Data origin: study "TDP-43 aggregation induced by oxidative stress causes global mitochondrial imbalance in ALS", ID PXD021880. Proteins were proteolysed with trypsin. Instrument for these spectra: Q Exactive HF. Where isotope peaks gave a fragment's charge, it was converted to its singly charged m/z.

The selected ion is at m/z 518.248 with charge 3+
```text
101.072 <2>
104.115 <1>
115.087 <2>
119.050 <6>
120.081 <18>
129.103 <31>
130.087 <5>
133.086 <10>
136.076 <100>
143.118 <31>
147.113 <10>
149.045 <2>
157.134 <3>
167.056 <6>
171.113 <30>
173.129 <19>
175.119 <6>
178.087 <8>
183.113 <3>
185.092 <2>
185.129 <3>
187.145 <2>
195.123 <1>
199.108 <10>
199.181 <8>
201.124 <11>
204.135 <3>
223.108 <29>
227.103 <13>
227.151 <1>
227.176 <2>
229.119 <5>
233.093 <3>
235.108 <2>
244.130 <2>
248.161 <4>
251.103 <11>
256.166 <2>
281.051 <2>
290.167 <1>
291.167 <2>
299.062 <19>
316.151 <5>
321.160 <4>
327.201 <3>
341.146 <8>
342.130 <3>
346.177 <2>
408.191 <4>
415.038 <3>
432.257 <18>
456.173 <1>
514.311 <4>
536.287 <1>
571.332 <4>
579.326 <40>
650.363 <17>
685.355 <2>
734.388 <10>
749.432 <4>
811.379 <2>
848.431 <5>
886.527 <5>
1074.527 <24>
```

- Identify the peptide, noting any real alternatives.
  {"YSLDPENPTKSC(+71.04)K": "90%"}

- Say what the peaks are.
  129.103 -> y1-H2O, 130.087 -> y1-NH3, 136.076 -> imm Y, 147.113 -> y1, 223.108 -> a2, 233.093 -> b2-H2O, 251.103 -> b2, 316.151 -> internal SLD, 321.160 -> y2, 327.201 -> internal PTK, 341.146 -> internal PEN, 342.130 -> internal DPE, 346.177 -> b3-H2O, 408.191 -> y3, 456.173 -> internal DPEN, 536.287 -> y4, 734.388 -> y6, 848.431 -> y7, 1074.527 -> y9

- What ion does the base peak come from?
  At m/z 136.076 the ion is imm Y, which denotes the immonium ion of tyrosine.

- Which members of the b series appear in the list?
  b2.